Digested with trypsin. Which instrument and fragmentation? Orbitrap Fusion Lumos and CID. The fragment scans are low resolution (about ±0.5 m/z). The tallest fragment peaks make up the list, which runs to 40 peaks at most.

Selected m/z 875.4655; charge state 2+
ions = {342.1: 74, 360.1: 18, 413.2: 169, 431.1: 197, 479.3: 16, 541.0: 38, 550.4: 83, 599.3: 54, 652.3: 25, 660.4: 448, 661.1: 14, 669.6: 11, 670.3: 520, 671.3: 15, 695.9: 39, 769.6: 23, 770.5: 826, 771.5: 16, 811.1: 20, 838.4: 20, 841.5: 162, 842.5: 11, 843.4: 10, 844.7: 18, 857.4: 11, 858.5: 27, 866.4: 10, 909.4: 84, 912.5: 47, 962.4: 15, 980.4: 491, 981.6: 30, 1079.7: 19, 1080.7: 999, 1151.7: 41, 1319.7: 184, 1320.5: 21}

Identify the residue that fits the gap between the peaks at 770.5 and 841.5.
The residue mass of alanine (A) is 71.0, which matches the gap of 71.0.

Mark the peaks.
y5 770.5, y6 +A 841.5, y7 +A 912.5, y9 +PA 1080.7, y9++ 541.0, y10 +A 1151.7, y12 +PA 1319.7, y12++ 660.4, y13++ +A 695.9, y15++ +ET 811.1, b3 +(ac)-SET 360.1, b4 +A 431.1, b6 +PA 599.3, b7 +A 670.3, b9 +PA 838.4, b10 +A 909.4, b11 +A 980.4, b3-H2O 342.1, b4-H2O 413.2, b7-H2O 652.3, b11-H2O 962.4, b7 isotope 671.3, y5 isotope 771.5, y6 isotope 842.5, b11 isotope 981.6

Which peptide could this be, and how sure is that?
(ac)-SETAPAAPAAAPPAEK(tmt) - almost certain, 99%